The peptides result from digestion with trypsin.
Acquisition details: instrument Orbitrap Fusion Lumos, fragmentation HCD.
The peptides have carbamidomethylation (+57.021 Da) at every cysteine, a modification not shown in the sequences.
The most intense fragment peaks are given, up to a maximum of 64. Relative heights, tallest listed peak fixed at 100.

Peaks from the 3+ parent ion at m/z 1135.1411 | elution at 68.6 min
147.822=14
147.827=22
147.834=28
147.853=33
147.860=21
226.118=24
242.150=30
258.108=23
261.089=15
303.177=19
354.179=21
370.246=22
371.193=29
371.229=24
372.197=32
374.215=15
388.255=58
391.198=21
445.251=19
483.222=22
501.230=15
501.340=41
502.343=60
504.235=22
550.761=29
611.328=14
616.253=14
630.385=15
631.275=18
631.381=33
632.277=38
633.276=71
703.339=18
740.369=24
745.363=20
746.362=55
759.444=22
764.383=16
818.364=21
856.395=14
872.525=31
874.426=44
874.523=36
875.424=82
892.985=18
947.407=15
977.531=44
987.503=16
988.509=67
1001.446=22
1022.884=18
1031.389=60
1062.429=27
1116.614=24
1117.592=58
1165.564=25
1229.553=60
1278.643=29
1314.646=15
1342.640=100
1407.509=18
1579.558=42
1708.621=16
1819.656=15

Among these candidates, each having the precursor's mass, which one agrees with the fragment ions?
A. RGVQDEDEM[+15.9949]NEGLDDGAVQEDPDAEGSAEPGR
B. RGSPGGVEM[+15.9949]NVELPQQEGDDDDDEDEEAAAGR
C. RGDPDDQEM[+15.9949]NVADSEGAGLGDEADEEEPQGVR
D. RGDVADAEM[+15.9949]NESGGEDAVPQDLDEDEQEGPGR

RGSPGGVEM[+15.9949]NVELPQQEGDDDDDEDEEAAAGR, listed as B.

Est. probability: 99%
Peak annotations: b13 at 1342.640; y19^2 at 1031.389; b12 at 1229.553; y15 at 1579.558; b11^2 at 550.761; b13-CH4SO at 1278.643; y10 at 1062.429; b12-CH4SO at 1165.564; b8 at 740.369; b10 at 1001.446; internal PQQE at 483.222; internal PQQ at 354.179; y8 at 818.364; y3 at 303.177; y5 at 445.251; y13 at 1407.509; y7 at 703.339; y19-NH3^2 at 1022.884; y16 at 1708.621; y17-NH3 at 1819.656; a13 at 1314.646; y9 at 947.407; b10^2 at 501.230; y4 at 374.215; b7 at 611.328